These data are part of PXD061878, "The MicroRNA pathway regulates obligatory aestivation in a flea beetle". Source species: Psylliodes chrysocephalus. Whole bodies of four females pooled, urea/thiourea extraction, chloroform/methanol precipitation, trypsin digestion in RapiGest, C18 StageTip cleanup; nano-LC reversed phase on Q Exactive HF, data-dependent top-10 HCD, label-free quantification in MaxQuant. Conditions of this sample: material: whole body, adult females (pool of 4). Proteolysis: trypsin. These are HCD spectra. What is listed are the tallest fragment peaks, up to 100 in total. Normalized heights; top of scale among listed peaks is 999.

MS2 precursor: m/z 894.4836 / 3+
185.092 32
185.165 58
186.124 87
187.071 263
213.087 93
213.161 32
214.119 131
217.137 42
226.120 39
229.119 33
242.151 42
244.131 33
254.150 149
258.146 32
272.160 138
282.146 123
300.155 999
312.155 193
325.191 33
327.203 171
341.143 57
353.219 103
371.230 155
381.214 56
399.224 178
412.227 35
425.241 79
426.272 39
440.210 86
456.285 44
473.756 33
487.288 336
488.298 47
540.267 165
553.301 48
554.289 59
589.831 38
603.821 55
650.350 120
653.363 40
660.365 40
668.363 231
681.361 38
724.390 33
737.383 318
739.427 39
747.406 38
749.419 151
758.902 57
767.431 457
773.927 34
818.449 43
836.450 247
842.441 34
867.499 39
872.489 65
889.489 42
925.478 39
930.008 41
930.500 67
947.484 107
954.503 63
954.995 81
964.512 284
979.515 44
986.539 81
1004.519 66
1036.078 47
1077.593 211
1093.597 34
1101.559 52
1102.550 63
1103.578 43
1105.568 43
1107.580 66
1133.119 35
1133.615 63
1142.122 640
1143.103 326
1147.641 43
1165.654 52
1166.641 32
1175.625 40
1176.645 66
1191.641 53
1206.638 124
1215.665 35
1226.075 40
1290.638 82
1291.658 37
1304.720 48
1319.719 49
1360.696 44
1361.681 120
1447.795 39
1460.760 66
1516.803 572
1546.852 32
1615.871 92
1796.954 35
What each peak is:
int PS 185.092
int IV-CO 185.165
b2 187.071
int PD 213.087
int IV 213.161
int ID 229.119
int IQ 242.151
int DK 244.131
a3 272.160
b3-H2O 282.146
b3 300.155
int VPD 312.155
int PDQ 341.143
a4 371.230
b4-H2O 381.214
b4 399.224
int IVPD 425.241
int VPDQ 440.210
int VIDK 456.285
y9-H2O++ 473.756
y5 487.288
int PDVID 540.267
int PDQVI 553.301
y6 650.350
int PDVIDK 668.363
int PDQVIQ 681.361
y7 737.383
y14++ 758.902
y8-H2O 818.449
y8 836.450
y16++ 872.489
y17++ 930.008
y9-NH3 947.484
y9 964.512
y18++ 986.539
y19++ 1036.078
y10 1077.593
y20++ 1093.597
y21-H2O++ 1133.119
y21-NH3++ 1133.615
y21++ 1142.122
b11-H2O 1147.641
b11 1165.654
y22++ 1191.641
y12 1304.720
b13-NH3 1360.696
y14 1516.803
y15 1615.871
Match: EGIVPDVIDKVPDQVIQVSYPSGVK - 0.99
Mods: none
Elemental formula: C121H197N29O39
Precursor mass error: -1.3 ppm
Intensity explained: 65%
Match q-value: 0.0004
Species: Psylliodes chrysocephalus
Precursor neutral mass: 2680.429 Da
Another precursor seems to contribute: NVLVADAVDAAC[+57.0215]VDLLK (2+), giving b2 214.119, b3 327.203, b4 426.272, y6 747.406, y10 1103.578